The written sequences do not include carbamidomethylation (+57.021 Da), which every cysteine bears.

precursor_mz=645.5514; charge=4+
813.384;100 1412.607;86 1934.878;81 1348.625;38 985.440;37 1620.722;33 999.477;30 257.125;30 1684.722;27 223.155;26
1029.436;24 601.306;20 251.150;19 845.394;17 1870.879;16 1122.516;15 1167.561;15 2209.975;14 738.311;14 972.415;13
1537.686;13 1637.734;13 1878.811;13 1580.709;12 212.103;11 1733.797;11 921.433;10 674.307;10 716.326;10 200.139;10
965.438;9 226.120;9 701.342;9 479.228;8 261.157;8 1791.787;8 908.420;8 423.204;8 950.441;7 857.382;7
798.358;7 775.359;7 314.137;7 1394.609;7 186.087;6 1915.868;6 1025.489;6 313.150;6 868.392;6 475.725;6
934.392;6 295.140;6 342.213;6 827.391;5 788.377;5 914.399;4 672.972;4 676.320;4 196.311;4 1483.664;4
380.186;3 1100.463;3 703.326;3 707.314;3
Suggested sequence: AANLGHHSGPGPAPNTAGPHGSDM[Oxidation]ANK [very high, 99%]
Intensity explained: 50%
Backbone bonds with an ion: 15 of 26
Source protein: Uncharacterized protein (SMACR_08340, A0A8S8ZIX7)
Residues: 321-347
Order taken from the database: A1-N3, G5-H7, P14-T16, P19-H20, G21-D23, M24-A25, N26-K27
Annotated peaks:
ion	m/z
y2 +NK	261.16
y4 +M[Oxidation]A	479.23
y7 +GSD	738.31
y9 +PH	972.42
y10 +G	1029.44
y11 +A	1100.46
y14 +PNT	1412.61
y15 +A	1483.66
y16 +P	1580.71
y17 +G	1637.73
y19 +GP	1791.79
y20 +S	1878.81
y23 +GHH	2209.98
b3 +AAN	257.13
b7	701.34
b8 +S	788.38
b9 +G	845.39
b9(2+)	423.20
b11 +PG	999.48
b13 +PA	1167.56
b20(2+)	921.43
y7-64	674.31
y9-64	908.42
y10-64	965.44
y14-64	1348.63
y14-18	1394.61
y17-17	1620.72
b9-18	827.39
int(GPG)	212.10
int(GPA)	226.12
int(PNT-18)	295.14
int(PNT)	313.15
Likely also present: HIM[Oxidation]GEATSAAHPDGSANPR/3 at m/z 645.63, with b2 251.15, y6 601.31, y7 716.33, y8 813.38, b9 914.40, y9 950.44, b10 985.44, y16 1537.69, y17 1684.72

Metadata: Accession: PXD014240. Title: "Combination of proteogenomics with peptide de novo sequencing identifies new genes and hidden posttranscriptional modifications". Sampled organism(s): Sordaria macrospora. Experimental condition: strain: R19027 (wild type); genotype: wild type; genome: PRJNA391581; material: mycelium; time: 7 days; medium: BMM liquid medium; method: trypsin digestion, pH 8. Proteins were digested with trypsin.